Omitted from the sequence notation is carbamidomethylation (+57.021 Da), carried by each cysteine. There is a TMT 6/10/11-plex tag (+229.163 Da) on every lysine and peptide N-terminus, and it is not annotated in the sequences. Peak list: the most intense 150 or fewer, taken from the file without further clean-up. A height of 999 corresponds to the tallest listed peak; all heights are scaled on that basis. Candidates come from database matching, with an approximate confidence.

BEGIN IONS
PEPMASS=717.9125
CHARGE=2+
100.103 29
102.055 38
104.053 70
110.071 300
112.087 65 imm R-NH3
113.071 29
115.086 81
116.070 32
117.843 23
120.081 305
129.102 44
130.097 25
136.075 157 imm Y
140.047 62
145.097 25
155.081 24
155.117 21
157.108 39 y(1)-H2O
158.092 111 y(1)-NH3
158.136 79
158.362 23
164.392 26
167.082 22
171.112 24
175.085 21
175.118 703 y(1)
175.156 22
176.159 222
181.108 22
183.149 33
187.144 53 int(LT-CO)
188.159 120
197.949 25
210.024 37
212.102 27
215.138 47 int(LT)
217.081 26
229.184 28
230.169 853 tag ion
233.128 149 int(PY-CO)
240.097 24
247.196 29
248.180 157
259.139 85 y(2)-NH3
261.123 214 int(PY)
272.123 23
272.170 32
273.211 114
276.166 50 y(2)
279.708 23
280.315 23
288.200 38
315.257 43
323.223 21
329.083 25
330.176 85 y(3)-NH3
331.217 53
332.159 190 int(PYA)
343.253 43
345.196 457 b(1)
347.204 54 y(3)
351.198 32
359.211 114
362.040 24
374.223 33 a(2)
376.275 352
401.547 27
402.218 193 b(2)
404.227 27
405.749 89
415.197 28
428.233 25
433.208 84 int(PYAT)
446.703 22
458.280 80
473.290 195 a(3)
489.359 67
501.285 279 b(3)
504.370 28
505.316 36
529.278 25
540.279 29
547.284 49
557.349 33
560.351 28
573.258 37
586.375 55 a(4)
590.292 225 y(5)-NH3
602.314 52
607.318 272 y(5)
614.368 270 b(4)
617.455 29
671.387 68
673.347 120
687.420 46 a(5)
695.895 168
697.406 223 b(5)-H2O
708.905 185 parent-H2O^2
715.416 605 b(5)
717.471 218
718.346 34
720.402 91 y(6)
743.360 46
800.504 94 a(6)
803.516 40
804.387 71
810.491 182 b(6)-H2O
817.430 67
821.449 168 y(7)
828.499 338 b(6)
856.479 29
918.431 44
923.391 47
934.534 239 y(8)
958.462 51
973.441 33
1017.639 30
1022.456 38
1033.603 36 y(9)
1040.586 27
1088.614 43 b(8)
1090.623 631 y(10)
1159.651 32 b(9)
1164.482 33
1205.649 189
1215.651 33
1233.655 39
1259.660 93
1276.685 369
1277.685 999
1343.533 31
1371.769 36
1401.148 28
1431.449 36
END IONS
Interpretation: DGVLTIPYATR (confidence 0.99)
Modifications: only the fixed ones | Precursor error: +1.6 ppm | Share of listed intensity explained: 54% | Bond coverage: 9 of 10 | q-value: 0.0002 | Observed mass: 1433.810 Da

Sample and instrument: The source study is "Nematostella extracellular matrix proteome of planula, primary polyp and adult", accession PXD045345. The sample was prepared from Nematostella vectensis. The sample: material: decellularized mesoglea (extracellular matrix). The enzyme used for digestion was trypsin. The experiment used Q Exactive as its mass spectrometer.